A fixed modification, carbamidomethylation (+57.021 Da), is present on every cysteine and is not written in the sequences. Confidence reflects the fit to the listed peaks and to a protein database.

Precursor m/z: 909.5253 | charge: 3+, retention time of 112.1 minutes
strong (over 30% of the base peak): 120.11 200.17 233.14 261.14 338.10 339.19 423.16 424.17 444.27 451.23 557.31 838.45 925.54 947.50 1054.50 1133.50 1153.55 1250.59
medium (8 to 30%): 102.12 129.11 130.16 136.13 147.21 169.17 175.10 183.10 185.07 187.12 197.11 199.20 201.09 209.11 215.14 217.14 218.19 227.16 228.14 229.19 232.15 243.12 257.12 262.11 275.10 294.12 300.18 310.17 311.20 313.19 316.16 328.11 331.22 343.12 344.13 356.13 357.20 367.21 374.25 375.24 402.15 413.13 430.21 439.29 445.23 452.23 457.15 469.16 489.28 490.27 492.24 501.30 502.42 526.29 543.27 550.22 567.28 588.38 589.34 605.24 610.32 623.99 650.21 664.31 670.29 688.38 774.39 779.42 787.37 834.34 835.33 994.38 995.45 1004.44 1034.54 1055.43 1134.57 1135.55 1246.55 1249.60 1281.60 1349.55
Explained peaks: 175.10 y1, 197.11 b4++, 232.15 y2, 331.22 y3, 444.27 y4, 445.23 y4 13C, 492.24 b5, 557.31 y5, 567.28 b11++, 605.24 b6, 623.99 b12++, 670.29 y6, 688.38 b7-H2O, 787.37 b15++, 834.34 b8, 835.33 b8 13C, 838.45 y8, 925.54 y9, 947.50 b9, 1004.44 b10, 1054.50 y10, 1055.43 y10 13C, 1133.50 b11, 1134.57 b11 13C, 1153.55 y11, 1281.60 y12
Call: VVHGVLTQLGELAQQVESPALIIVGR 0.99
Mods: none
Chemical formula: C122H208N34O36
Calculated mass: 2725.5490 Da
Precursor mass error: +1.8 ppm
Bond coverage: 19 of 25
Order not shown by the fragments: V1-G4, T7-Q8, A13-Q14, P19-A20

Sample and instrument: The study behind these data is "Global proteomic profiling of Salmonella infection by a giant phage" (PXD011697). Species sampled: Salmonella phage SPN3US. The study asks whether mass spectrometry can characterise the proteome of the giant Salmonella phage SPN3US during liquid infection of Salmonella Typhimurium. Cultures were infected with phage or mock-infected with buffer and sampled at several time points after infection. Whole-cell proteins were separated by SDS-PAGE and each lane was cut into slices for LC-MS/MS. Experimental condition: material: cells; medium: M9CA medium with glucose. The digest was prepared with trypsin. The instrument in this experiment was Orbitrap Fusion Lumos. MS2 resolution: low (0.5 m/z tolerance).